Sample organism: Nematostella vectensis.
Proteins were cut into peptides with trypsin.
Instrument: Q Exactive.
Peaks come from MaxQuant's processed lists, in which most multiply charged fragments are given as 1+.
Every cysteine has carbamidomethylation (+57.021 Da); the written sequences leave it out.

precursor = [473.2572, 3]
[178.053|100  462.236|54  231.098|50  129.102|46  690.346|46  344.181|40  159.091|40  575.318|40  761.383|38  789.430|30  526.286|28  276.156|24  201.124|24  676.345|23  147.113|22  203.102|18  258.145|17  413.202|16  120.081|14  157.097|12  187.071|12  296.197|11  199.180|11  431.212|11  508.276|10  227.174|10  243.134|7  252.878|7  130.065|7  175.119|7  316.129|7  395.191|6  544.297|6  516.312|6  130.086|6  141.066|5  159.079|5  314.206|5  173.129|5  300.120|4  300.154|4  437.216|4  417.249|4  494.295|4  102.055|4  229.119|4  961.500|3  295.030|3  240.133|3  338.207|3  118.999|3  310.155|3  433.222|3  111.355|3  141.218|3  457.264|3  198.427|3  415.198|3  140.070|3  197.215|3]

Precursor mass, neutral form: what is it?
From (m/z − 1.00728) × 3 we get 1416.750 Da.

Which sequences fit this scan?
TELISLADLWEK (prob. 99%)

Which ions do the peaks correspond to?
imm(E): 102.055
y1-H2O: 129.102
y1-NH3: 130.086
y1: 147.113
imm(W): 159.091
int IS-CO: 173.129
int AD: 187.071
int LI-CO: 199.180
int IS: 201.124
a2: 203.102
int LI: 227.174
int DL: 229.119
b2: 231.098
int EL: 243.134
y2-H2O: 258.145
y2: 276.156
int LIS-H2O: 296.197
int LAD: 300.154
int LIS: 314.206
int WE: 316.129
b3: 344.181
int DLW: 415.198
b4: 457.264
y3: 462.236
b5-H2O: 526.286
b5: 544.297
y4: 575.318
y5: 690.346
y6: 761.383
y8: 961.500

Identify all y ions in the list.
y1, y2, y3, y4, y5, y6 and y8.

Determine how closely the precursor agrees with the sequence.
The deviation from the calculated m/z of 473.2573 is -0.2 ppm.